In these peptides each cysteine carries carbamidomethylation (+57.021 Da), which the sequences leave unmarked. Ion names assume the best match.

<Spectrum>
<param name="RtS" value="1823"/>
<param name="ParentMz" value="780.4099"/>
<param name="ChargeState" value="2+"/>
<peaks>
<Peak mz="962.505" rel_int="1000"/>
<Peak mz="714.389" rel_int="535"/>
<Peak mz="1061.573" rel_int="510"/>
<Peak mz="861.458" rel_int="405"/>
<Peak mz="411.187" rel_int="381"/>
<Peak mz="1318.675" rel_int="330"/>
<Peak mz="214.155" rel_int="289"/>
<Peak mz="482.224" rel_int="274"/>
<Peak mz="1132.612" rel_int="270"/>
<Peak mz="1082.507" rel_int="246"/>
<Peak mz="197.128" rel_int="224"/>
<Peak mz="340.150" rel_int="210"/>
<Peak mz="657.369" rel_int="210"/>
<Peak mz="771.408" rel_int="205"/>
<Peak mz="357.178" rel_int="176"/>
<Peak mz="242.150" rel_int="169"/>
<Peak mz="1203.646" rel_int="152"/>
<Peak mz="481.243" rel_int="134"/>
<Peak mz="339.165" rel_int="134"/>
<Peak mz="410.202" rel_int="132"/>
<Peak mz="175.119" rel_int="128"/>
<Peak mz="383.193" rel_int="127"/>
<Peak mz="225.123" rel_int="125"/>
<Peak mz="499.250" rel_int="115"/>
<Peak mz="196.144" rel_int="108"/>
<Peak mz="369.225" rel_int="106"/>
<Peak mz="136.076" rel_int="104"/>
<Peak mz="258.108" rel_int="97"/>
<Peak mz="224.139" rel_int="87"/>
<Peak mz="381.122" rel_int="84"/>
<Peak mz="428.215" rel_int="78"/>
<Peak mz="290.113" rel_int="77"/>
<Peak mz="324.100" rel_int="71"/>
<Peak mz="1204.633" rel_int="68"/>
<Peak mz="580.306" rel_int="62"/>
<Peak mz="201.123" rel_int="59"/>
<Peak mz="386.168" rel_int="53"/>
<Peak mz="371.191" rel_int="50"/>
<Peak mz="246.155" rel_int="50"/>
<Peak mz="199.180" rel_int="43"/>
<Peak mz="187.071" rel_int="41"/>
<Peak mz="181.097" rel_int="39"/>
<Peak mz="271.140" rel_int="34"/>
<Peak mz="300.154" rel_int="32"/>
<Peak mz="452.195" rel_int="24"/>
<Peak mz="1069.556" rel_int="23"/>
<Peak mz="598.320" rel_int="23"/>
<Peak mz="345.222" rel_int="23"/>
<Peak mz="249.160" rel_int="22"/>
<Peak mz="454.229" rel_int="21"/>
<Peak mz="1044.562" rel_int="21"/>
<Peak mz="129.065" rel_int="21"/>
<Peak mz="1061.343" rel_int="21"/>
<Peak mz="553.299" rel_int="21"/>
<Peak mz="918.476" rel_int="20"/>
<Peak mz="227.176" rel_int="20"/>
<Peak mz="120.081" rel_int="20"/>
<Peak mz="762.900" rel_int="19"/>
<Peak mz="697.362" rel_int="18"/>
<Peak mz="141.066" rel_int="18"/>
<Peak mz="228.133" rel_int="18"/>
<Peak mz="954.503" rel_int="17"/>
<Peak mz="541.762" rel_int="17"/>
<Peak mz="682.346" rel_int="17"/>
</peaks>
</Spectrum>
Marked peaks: y1 (175.12); y2 (246.16); y3 (345.22); y6 (657.37); y7 (714.39); y8 (861.46); y9 (962.51); y10 (1061.57); y11 (1132.61); y12 (1203.65); y13 (1318.68); b2 (242.15); b3 (357.18); b4 (428.22); b5 (499.25); b6 (598.32); y7-NH3 (697.36); b2-H2O (224.14); b2-NH3 (225.12); b3-H2O (339.17); b3-NH3 (340.15); b4-H2O (410.20); b4-NH3 (411.19); b5-H2O (481.24); b5-NH3 (482.22); b6-H2O (580.31); b7-NH3 (682.35); a2 (214.16); p-H2O++ (771.41); int(DA) (187.07); int(VT) (201.12); int(QV) (228.13); int(DAA) (258.11); int(LDA) (300.15); int(LDAA) (371.19); imm(F) (120.08)
Potential peptides:
- QLDAAVTFGPSQVAR: high
Mods: none
Calculated monoisotopic mass: 1558.8104 Da
Mass error: -3.3 ppm
Backbone bonds with an ion: 11 of 14
Protein's organism: Homo sapiens
Measured neutral mass: 1558.805 Da
Residues whose order the peaks leave open: Q1-L2, P10-Q12

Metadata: Sample: Homo sapiens. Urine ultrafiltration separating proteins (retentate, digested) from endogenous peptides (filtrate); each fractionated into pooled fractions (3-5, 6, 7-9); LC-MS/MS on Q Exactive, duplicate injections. The sample: material: urine; clinical group: healthy; extract: protein fraction (ultrafiltration retentate, digested); fraction: fraction 3-5; method: LC-MS/MS, Q Exactive. Fragmentation type: HCD.